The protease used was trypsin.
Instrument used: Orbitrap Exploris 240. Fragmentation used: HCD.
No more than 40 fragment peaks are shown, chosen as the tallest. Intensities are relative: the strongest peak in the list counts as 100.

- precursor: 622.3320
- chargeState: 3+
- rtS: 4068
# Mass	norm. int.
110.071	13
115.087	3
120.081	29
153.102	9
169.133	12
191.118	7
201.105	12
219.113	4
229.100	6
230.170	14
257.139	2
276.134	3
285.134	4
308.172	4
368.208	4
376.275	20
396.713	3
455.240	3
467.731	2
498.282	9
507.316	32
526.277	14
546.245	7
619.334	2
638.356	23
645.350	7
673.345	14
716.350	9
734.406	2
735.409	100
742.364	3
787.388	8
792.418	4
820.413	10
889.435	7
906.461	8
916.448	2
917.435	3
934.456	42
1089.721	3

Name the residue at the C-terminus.
K = lysine.

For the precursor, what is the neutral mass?
1863.974 Da, from (m/z − 1.00728) × 3.

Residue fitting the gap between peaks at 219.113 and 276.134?
The residue matching the gap of 57.021 is glycine (G), residue mass 57.021.

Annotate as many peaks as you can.
* 376.275 = y_1 +K(+229.16)
* 507.316 = y_2 +M
* 638.356 = y_3 +M
* 735.409 = y_4 +P
* 368.208 = y_4 2+
* 219.113 = b_2 +FA
* 276.134 = b_3 +G
* 526.277 = b_5 +LH
* 673.345 = b_6 +F
* 820.413 = b_7 +F
* 934.456 = b_8 +N
* 467.731 = b_8 2+
* 916.448 = b_8-H2O
* 917.435 = b_8-NH3
* 191.118 = a_2
* 498.282 = a_5
* 645.350 = a_6
* 792.418 = a_7
* 906.461 = a_8
* 201.105 = internal PM-CO
* 229.100 = internal PM
* 257.139 = internal HF-CO
* 285.134 = internal HF
* 308.172 = internal GLH
* 455.240 = internal GLHF
* 546.245 = internal HFFN
* 110.071 = imm H
* 120.081 = imm F
* 230.170 = whole tag

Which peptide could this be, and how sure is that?
#1 FAGLHFFNPVPMMK(+229.16) | 0.99

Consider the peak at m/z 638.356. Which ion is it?
mz=638.356; ion=y_3; description=the last 3 residues (MMK), charge 1+

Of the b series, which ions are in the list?
b2, b3, b5, b6, b7 and b8.

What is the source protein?
Hydroxyacyl-coenzyme A dehydrogenase, mitochondrial (Hadh, Q61425), residues 166 to 179.